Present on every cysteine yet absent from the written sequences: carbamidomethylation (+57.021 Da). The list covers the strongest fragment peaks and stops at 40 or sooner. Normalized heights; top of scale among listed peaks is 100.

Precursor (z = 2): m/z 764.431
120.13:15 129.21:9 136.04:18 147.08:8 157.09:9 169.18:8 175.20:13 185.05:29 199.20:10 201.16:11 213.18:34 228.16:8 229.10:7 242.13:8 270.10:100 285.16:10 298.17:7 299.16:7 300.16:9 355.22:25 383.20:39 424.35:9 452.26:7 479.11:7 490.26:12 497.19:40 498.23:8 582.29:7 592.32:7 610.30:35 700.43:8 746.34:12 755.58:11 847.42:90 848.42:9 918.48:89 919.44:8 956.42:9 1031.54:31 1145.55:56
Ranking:
1. [+26.0157]-DAGLNIAPFITLTR	probable
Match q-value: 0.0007
Neutral mass: 1526.847 Da
Fragment matches: 270.10 b3 | 847.42 y7 | 918.48 y8 | 1145.55 y10 | 497.19 b5 | 383.20 b4 | 610.30 b6 | 213.18 b2 | 1031.54 y9 | 185.05 a2 | 355.22 a4 | 120.13 immonium F | 175.20 y1 | 490.26 y4 | 755.58 precursor-H2O(2+) | 157.09 y1-H2O | 424.35 y7(2+) | 848.42 y7 isotope | 498.23 b5 isotope | 242.13 a3 | 919.44 y8 isotope | 582.29 a6 | 592.32 b6-H2O | 479.11 b5-H2O

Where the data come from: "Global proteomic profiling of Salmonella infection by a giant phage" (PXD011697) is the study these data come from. The analysed material came from Salmonella phage SPN3US. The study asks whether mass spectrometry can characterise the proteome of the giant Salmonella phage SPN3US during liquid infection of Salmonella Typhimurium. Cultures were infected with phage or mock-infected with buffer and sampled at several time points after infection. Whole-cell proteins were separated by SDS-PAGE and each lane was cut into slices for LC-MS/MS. Experimental condition: material: cells; medium: M9CA medium with glucose. Enzyme: trypsin. Instrument used: Orbitrap Fusion Lumos. Low-resolution MS/MS; allow 0.5 m/z on fragment masses.